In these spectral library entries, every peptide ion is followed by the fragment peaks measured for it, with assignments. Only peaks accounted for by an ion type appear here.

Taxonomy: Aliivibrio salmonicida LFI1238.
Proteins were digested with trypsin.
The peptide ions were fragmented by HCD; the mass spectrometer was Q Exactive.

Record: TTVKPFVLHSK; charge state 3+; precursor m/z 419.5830
{110.07, 34} immonium H;
{120.08, 18} immonium F;
{129.10, 100} y1-H2O;
{130.09, 30} y1-NH3;
{147.11, 18} y1;
{175.11, 16} a2;
{185.09, 13} b2-H2O;
{203.10, 16} b2;
{234.14, 9} y2;
{242.65, 3} y4^2+;
{329.18, 5} b6-NH3^2+;
{344.20, 4} PFV internal;
{353.19, 6} y3-H2O;
{371.20, 12} y3;
{414.24, 7} y7^2+;
{478.29, 5} y8^2+;
{484.29, 9} y4;
{583.36, 4} y5;
{730.42, 4} y6;
{827.48, 16} y7
Assignment confidence: 0.99

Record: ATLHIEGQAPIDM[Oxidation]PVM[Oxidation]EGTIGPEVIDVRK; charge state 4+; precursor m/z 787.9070
{227.10, 14} PE internal;
{263.07, 19} DM[Oxidation] internal;
{272.16, 30} GTI internal;
{284.12, 13} GPE internal;
{303.21, 12} y2;
{326.17, 63} PID internal;
{344.16, 17} M[Oxidation]PV internal;
{402.28, 82} y3;
{423.23, 34} b4;
{425.72, 12} b8^2+;
{473.21, 38} PIDM[Oxidation] internal;
{478.28, 32} y8^2+;
{506.79, 29} y9^2+;
{517.31, 25} y4;
{536.32, 24} b5;
{585.98, 13} y16^3+;
{630.39, 29} y5;
{665.36, 26} b6;
{729.46, 29} y6;
{780.41, 22} y14^2+;
{846.47, 19} y16-CH4SO^2+;
{850.44, 52} b8;
{878.47, 39} y16^2+;
{903.47, 14} b9-H2O;
{921.48, 100} b9;
{955.56, 40} y8;
{1012.58, 81} y9;
{1125.66, 15} y10;
{1283.73, 15} y12
Assignment confidence: 0.99

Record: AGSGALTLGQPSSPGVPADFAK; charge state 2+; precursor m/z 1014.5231
{147.11, 4} y1;
{187.14, 4} LT-CO internal;
{197.13, 4} VP internal;
{215.14, 6} LT internal;
{216.10, 4} b3;
{218.15, 5} y2;
{254.15, 4} PGV internal;
{273.12, 5} b4;
{284.12, 16} PAD internal;
{299.17, 4} LGQ internal;
{316.16, 4} a5;
{325.19, 4} GVPA internal;
{326.15, 9} b5-H2O;
{341.18, 7} SPGV internal;
{344.16, 12} b5;
{365.22, 10} y3;
{429.25, 7} a6;
{431.19, 9} PADF internal;
{439.23, 12} b6-H2O;
{457.24, 7} b6;
{480.25, 6} y4;
{502.23, 10} PADFA internal;
{525.27, 6} PSSPGV internal;
{537.27, 5} PGVPAD internal;
{540.28, 23} b7-H2O;
{558.29, 7} b7;
{630.32, 5} y6-H2O;
{648.33, 100} y6;
{653.36, 12} b8-H2O;
{671.37, 4} b8;
{747.40, 3} y7;
{838.44, 6} b10-H2O;
{856.45, 5} b10;
{901.48, 35} y9;
{988.51, 8} y10;
{1075.54, 3} y11;
{1154.58, 4} y12-H2O;
{1172.59, 59} y12;
{1283.63, 6} y13-NH3;
{1357.68, 20} y14;
{1470.76, 6} y15;
{1571.81, 6} y16
Assignment confidence: 0.99

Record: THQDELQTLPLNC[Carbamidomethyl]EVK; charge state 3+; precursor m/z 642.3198
{147.11, 14} y1;
{183.15, 11} LP-CO internal;
{187.14, 7} TL-CO internal;
{197.13, 5} TL-H2O internal;
{200.14, 12} LN-CO internal;
{211.14, 6} LP internal;
{215.14, 4} TL internal;
{228.13, 11} LN internal;
{228.17, 5} y2-H2O;
{239.11, 18} b2;
{246.18, 4} y2;
{275.08, 7} NC[Carbamidomethyl] internal;
{325.19, 14} PLN internal;
{367.17, 7} b3;
{389.15, 6} C[Carbamidomethyl]EV internal;
{404.12, 8} NC[Carbamidomethyl]E internal;
{430.22, 16} y7^2+;
{468.22, 18} b8-H2O^2+;
{477.22, 7} b8^2+;
{482.20, 6} b4;
{485.22, 4} PLNC[Carbamidomethyl] internal;
{535.26, 8} y4;
{611.24, 30} b5;
{614.26, 13} PLNC[Carbamidomethyl]E internal;
{649.30, 13} y5;
{706.31, 4} b6-H2O;
{713.33, 10} PLNC[Carbamidomethyl]EV internal;
{724.33, 28} b6;
{762.38, 6} y6;
{852.38, 14} b7;
{859.43, 100} y7;
{935.42, 25} b8-H2O;
{953.43, 11} b8;
{1073.57, 5} y9
Assignment confidence: 0.99

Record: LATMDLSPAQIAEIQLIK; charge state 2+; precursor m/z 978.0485
{147.11, 10} y1;
{157.13, 10} a2;
{173.09, 9} AT internal;
{185.13, 24} b2;
{201.12, 11} LS internal;
{205.10, 11} TM-CO internal;
{229.12, 9} DL internal;
{233.10, 10} TM internal;
{242.15, 14} QI internal;
{247.07, 13} MD internal;
{260.20, 10} y2;
{268.17, 21} b3-H2O;
{286.18, 36} b3;
{297.16, 30} PAQ internal;
{314.17, 6} IAE internal;
{316.15, 10} DLS internal;
{330.11, 7} TMD-H2O internal;
{348.12, 46} TMD internal;
{355.23, 7} IQL internal;
{360.16, 10} MDL internal;
{373.28, 9} y3;
{384.19, 7} SPAQ internal;
{410.24, 11} PAQI internal;
{419.16, 18} ATMD internal;
{481.28, 8} PAQIA internal;
{484.31, 6} y4-NH3;
{501.34, 19} y4;
{514.23, 21} b5-H2O;
{532.24, 15} b5;
{610.32, 22} PAQIAE internal;
{614.42, 17} y5;
{627.32, 7} b6-H2O;
{714.35, 10} b7-H2O;
{743.47, 11} y6;
{814.50, 23} y7;
{927.59, 13} y8;
{1055.65, 8} y9;
{1126.68, 7} y10;
{1223.74, 100} y11;
{1310.77, 46} y12;
{1423.85, 13} y13;
{1538.88, 10} y14;
{1539.88, 11} y14 M+1
Assignment confidence: 0.99